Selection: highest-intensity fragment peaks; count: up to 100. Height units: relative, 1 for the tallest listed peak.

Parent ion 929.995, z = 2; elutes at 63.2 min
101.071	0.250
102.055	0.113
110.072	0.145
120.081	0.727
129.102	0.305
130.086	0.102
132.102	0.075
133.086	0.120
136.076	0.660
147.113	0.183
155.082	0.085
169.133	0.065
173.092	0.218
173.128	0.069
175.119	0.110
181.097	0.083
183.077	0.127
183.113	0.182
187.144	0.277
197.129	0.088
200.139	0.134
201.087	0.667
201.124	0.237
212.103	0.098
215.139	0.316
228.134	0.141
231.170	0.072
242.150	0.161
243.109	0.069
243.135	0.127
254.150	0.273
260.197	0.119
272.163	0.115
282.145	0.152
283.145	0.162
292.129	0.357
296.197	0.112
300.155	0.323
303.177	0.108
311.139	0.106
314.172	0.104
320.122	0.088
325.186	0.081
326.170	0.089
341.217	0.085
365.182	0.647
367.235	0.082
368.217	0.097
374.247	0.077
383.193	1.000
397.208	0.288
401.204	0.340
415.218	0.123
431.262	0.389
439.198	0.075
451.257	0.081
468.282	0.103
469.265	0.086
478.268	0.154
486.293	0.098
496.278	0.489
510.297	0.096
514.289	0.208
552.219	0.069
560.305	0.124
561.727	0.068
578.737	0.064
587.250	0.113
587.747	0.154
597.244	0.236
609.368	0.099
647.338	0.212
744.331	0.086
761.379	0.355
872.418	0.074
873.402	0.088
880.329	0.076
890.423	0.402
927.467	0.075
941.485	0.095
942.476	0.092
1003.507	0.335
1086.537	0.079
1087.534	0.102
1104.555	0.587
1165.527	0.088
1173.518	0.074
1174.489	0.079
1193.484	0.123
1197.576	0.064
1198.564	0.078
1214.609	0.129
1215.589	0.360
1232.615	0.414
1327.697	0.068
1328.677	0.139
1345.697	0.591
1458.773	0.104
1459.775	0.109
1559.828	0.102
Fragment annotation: 101.071 = imm Q; 102.055 = a1; 129.102 = y1-H2O; 130.086 = y1-NH3; 147.113 = y1; 173.092 = a2; 173.128 = internal VT-CO; 183.077 = b2-H2O; 183.113 = internal VT-H2O; 187.144 = internal TI-CO; 197.129 = internal TI-H2O; 200.139 = internal NI-CO; 201.087 = b2; 201.124 = internal VT; 215.139 = internal TI; 228.134 = internal NI; 242.150 = internal LQ; 243.135 = internal LE; 260.197 = y2; 272.163 = a3; 282.145 = b3-H2O; 300.155 = b3; 383.193 = b4-H2O; 401.204 = b4; 431.262 = y4; 486.293 = a5; 496.278 = b5-H2O; 514.289 = b5; 560.305 = y5; 647.338 = y6; 761.379 = y7; 872.418 = y8-H2O; 873.402 = y8-NH3; 890.423 = y8; 1003.507 = y9; 1086.537 = y10-H2O; 1087.534 = y10-NH3; 1104.555 = y10; 1214.609 = y11-H2O; 1215.589 = y11-NH3; 1232.615 = y11; 1327.697 = y12-H2O; 1328.677 = y12-NH3; 1345.697 = y12; 1458.773 = y13; 1459.775 = y13 13C; 1559.828 = y14
Likeliest peptide: EAVTILQTLENSEGNIK
Probability: 0.99
Close rivals: none in contention
PTMs: none
Molecular formula: C79H135N21O30
Theoretical neutral mass: 1857.9684 Da
Explained intensity: 60%
Cleavages seen: 14 of 16
From protein: LP07472p (SKI3, Q6NNB2)
Organism: Drosophila melanogaster
Residues whose order the peaks leave open: E1-A2, G14-N15

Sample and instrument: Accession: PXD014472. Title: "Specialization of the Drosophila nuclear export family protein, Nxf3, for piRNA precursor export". Material from Drosophila melanogaster was analysed. Experimental condition: strain: w1118; material: ovary; genotype: wild type (control); time: 3-5 days old; treatment: Nxf3 immunoprecipitation; extract: anti-Nxf3 immunoprecipitate, on-bead trypsin digest. The digest was prepared with trypsin. Acquisition: HCD on Q Exactive HF.